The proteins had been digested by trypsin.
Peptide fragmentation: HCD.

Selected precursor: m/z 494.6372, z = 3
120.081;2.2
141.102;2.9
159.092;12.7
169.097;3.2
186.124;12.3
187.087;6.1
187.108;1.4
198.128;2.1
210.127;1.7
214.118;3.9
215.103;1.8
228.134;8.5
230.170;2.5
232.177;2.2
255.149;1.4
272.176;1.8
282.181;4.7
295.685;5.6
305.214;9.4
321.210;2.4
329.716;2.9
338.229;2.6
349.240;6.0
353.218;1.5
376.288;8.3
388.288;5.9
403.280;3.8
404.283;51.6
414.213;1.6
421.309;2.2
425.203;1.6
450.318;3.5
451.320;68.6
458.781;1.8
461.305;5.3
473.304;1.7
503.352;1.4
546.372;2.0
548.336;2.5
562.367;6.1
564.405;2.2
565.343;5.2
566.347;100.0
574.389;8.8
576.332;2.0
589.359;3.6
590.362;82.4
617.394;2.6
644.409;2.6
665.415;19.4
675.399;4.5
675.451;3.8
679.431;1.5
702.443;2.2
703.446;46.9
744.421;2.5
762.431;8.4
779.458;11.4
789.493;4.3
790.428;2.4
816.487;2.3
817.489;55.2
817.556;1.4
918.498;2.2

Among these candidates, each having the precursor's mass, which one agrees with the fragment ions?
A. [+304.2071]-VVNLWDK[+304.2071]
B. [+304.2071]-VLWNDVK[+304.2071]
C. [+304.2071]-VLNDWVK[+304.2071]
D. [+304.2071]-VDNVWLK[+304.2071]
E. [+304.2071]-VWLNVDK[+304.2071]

E, [+304.2071]-VWLNVDK[+304.2071]. For the b and y ions, the match counts are 5 for A, 6 for B, 2 for C, 4 for D and 8 for E.

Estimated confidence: very high, 98%
Peaks accounted for: 159.092 = Imm-W | 186.124 = internal NV-CO | 187.108 = internal VD-CO | 214.118 = internal NV | 215.103 = internal VD | 228.134 = internal LN | 305.214 = cleaved tag | 376.288 = a1 | 404.283 = b1 | 414.213 = internal WLN | 451.320 = y1 | 548.336 = y2-H2O | 562.367 = a2 | 566.347 = y2 | 590.362 = b2 | 665.415 = y3 | 675.451 = a3 | 703.446 = b3 | 762.431 = y4-NH3 | 779.458 = y4 | 789.493 = a4 | 817.489 = b4